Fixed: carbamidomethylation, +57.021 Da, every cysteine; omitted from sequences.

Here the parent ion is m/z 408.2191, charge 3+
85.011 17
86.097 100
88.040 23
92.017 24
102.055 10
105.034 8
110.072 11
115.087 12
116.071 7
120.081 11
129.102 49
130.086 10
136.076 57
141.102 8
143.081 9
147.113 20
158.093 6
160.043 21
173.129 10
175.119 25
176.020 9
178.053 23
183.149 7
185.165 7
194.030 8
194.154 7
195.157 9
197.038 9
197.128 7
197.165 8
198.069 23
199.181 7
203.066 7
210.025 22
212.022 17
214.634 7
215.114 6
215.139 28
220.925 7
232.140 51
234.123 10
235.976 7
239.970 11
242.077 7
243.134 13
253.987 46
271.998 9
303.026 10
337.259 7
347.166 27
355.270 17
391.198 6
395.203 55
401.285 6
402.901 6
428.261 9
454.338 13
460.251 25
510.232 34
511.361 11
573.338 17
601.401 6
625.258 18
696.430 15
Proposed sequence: KLLVGSDDYGR (confidence 99%)
Monoisotopic mass: 1221.6354 Da; Explained intensity: 39%; Backbone bonds with an ion: 8 of 10; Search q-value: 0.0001; Protein match: Spectrin alpha chain (alpha-Spec, P13395); Protein positions: 1732-1742; Organism: Drosophila melanogaster; Measured neutral mass: 1221.635 Da; Order not shown by the fragments: K1-L3
Identified fragments:
85.011 17 ?
86.097 100 Imm-L/I
88.040 23 Imm-D
92.017 24 ?
102.055 10 ?
105.034 8 ?
110.072 11 ?
115.087 12 ?
116.071 7 ?
120.081 11 ?
129.102 49 ?
130.086 10 ?
136.076 57 Imm-Y
141.102 8 ?
143.081 9 ?
147.113 20 ?
158.093 6 y1-NH3
160.043 21 ?
173.129 10 ?
175.119 25 y1
176.020 9 ?
178.053 23 ?
183.149 7 ?
185.165 7 ?
194.030 8 ?
194.154 7 ?
195.157 9 ?
197.038 9 ?
197.128 7 ?
197.165 8 ?
198.069 23 ?
199.181 7 ?
203.066 7 ?
210.025 22 ?
212.022 17 ?
214.634 7 ?
215.114 6 y2-NH3
215.139 28 ?
220.925 7 ?
232.140 51 y2
234.123 10 ?
235.976 7 ?
239.970 11 ?
242.077 7 ?
243.134 13 ?
253.987 46 ?
271.998 9 ?
303.026 10 ?
337.259 7 b3-H2O
347.166 27 ?
355.270 17 b3
391.198 6 ?
395.203 55 y3
401.285 6 ?
402.901 6 ?
428.261 9 ?
454.338 13 b4
460.251 25 ?
510.232 34 y4
511.361 11 b5
573.338 17 ?
601.401 6 ?
625.258 18 y5
696.430 15 ?

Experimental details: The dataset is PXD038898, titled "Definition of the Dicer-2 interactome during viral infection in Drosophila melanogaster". Origin (species): Drosophila melanogaster. The study maps in vivo protein partners of Dicer-2 in adult fruit flies by anti-GFP immunoprecipitation and mass spectrometry. Dicer-2 null flies complemented with wild-type, helicase-mutant or RNase III-mutant GFP::Dicer-2 were compared with control lines (wild-type and GFP-expressing) after mock (TRIS) or Drosophila C virus injection, in triplicate. Sample conditions: material: whole adult flies; extract: anti-GFP immunoprecipitate. The peptides result from digestion with trypsin. Tandem mass spectra were obtained on Q Exactive.